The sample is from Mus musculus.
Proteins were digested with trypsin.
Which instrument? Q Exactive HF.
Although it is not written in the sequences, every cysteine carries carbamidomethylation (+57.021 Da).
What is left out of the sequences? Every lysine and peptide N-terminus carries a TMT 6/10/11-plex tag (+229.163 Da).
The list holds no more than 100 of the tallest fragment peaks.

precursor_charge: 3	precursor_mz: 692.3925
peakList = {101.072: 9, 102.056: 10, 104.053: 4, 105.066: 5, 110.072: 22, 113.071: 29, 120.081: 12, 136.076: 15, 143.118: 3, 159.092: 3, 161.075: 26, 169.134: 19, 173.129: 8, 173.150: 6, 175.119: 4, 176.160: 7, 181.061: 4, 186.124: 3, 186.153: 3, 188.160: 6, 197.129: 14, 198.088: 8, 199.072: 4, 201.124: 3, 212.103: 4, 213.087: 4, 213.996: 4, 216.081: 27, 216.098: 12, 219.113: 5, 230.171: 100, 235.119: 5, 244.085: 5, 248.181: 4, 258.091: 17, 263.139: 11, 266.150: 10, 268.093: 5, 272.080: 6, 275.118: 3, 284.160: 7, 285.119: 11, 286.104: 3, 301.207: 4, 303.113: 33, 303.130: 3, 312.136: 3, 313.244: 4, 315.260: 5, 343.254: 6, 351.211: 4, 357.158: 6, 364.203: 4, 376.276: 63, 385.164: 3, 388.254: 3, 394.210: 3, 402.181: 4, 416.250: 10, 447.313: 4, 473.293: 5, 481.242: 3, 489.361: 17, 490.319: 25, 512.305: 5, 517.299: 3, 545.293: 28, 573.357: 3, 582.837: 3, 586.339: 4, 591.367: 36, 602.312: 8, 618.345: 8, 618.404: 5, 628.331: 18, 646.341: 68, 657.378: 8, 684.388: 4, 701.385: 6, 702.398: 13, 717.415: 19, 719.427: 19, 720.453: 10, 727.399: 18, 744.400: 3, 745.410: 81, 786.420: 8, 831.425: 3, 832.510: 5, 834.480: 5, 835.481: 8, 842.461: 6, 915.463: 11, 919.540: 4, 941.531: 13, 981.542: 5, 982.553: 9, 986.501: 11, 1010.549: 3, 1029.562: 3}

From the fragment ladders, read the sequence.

The precursor at m/z 692.3925 with charge 3+ has a neutral mass of 2074.156 Da.

We read the y series from the C-terminus, starting from water plus a proton (19.018):
y1 376.276: +357.258 = K(+229.16)
y2 490.319: +114.043 = N
y3 591.367: +101.048 = T
y4 719.427: +128.060 = Q
y5 832.510: +113.083 = L/I
y6 919.540: +87.030 = S
Delta mass, final y ion to intact peptide (MH+): 1155.62 = unidentified residues

b series | from N-terminus | start H+ (1.007):
b1 416.250: +415.243 = W with the terminal +229.16
b2 545.293: +129.043 = E
b3 646.341: +101.048 = T
b4 745.410: +99.069 = V
b5 842.461: +97.051 = P
b6 941.531: +99.070 = V

b 941.531 plus y 919.540 differs from the neutral mass plus two protons by 215.10 = a mass that would fit N + T, or Q + S

From these steps alone: WETVPV[215.10]SLQTNK. Read L as L or I.

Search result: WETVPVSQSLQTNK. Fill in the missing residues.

215.10: SQ, 215.091 by calculation
The peptide's calculated mass is 2074.146 Da.

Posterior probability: 0.99
Annotation: 376.28 [y1+ +K]; 490.32 [y2+ +N]; 591.37 [y3+ +T]; 719.43 [y4+ +Q]; 832.51 [y5+ +L]; 919.54 [y6+ +S]; 416.25 [b1+ +W]; 545.29 [b2+ +E]; 646.34 [b3+ +T]; 745.41 [b4+ +V]; 842.46 [b5+ +P]; 941.53 [b6+ +V]; 473.29 [y2-NH3+]; 573.36 [y3-H2O+]; 702.40 [y4-NH3+]; 351.21 [y4-H2O++]; 628.33 [b3-H2O+]; 727.40 [b4-H2O+]; 1010.55 [b7-H2O+]; 388.25 [a1+]; 517.30 [a2+]; 618.35 [a3+]; 717.42 [a4+]; 266.15 [int(PVS-H2O)]; 284.16 [int(PVS)]; 285.12 [int(SQS-H2O)]; 303.13 [int(SQS)]; 101.07 [imm Q]; 102.06 [imm E]; 159.09 [imm W]; 230.17 [intact tag]